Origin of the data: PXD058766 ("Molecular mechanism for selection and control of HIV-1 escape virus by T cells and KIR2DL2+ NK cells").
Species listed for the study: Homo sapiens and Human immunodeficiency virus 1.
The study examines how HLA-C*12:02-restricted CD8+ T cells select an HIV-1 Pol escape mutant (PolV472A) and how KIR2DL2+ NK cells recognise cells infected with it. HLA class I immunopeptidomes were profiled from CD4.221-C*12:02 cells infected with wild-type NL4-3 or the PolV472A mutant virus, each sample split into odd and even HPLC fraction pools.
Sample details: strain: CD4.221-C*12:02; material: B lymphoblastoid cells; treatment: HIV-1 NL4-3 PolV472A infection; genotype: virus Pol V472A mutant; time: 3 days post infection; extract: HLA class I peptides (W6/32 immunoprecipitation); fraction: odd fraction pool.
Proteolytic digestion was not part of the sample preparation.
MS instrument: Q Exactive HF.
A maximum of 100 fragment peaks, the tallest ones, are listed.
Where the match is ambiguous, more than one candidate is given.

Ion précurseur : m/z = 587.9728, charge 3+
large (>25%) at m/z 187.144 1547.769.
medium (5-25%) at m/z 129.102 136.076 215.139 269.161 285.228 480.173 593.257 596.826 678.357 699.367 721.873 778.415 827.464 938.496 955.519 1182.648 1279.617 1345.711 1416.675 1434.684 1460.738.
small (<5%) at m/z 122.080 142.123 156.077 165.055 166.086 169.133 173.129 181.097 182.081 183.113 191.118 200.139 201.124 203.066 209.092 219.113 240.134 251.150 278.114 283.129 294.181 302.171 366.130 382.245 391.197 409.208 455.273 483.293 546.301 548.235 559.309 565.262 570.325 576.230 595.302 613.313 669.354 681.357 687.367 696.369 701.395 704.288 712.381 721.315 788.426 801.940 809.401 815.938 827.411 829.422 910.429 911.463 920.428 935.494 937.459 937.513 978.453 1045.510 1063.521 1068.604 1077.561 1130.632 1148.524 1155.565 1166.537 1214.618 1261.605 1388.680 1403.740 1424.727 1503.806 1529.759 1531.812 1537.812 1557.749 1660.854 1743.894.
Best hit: TLSDYNIQKESTLHL (99%)
Theoretical neutral mass: 1760.8945 Da | Error: +1.2 ppm | Share of listed intensity explained: 66% | Backbone bonds with an ion: 13 of 14 | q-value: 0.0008 | Neutral mass: 1760.897 Da | Residues the ladder does not order: H14-L15
Matched peaks: 269.161 -> y2, 382.245 -> y3, 483.293 -> y4, 570.325 -> y5, 699.367 -> y6, 827.464 -> y7, 955.519 -> y8, 1068.604 -> y9, 1182.648 -> y10, 1345.711 -> y11, 1460.738 -> y12, 1547.769 -> y13, 1660.854 -> y14, 215.139 -> b2, 302.171 -> b3, 1279.617 -> b11, 251.150 -> y2-H2O, 681.357 -> y6-H2O, 937.513 -> y8-H2O, 938.496 -> y8-NH3, 721.873 -> y12-H2O²⁺, 1529.759 -> y13-H2O, 1261.605 -> b11-H2O, 187.144 -> a2, 173.129 -> internal-LS-CO, 183.113 -> internal-LS-H2O, 201.124 -> internal-LS, 203.066 -> internal-SD, 278.114 -> internal-YN, 366.130 -> internal-SDY, 391.197 -> internal-YNI, 480.173 -> internal-SDYN, 136.076 -> imm(Y)